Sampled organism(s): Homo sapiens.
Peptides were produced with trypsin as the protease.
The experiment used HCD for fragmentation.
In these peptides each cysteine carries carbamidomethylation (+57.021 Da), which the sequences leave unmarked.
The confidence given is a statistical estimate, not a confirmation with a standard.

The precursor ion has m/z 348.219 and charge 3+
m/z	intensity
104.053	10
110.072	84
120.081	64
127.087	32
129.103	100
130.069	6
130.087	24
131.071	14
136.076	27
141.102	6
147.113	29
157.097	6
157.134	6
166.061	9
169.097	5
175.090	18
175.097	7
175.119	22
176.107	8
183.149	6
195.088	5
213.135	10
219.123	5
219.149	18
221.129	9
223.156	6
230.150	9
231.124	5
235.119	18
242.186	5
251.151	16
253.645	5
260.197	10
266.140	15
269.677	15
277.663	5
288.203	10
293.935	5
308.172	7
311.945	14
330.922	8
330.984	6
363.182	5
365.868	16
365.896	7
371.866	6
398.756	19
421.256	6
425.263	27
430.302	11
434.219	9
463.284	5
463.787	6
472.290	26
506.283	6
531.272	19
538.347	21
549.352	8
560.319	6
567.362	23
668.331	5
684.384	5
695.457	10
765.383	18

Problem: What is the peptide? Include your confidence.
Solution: VFTKHGLLK - almost certain, 99%

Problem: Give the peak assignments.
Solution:
- y1, 147.113
- y2, 260.197
- y4, 430.302
- y5, 567.362
- y6, 695.457
- y7++, 398.756
- y8++, 472.290
- y1-H2O, 129.103
- y1-NH3, 130.087
- y2-H2O, 242.186
- y8-H2O++, 463.284
- a2, 219.149
- HGL internal, 308.172
- HGLL internal, 421.256
- Imm-H, 110.072
- Imm-F, 120.081
- y8-H2O++ isotope, 463.787
Probable second peptide in the scan: AMAPLHPHPAGMR (4+), giving y1 175.119, y3 363.182, y4 434.219, y5 531.272, y6 668.331, y7 765.383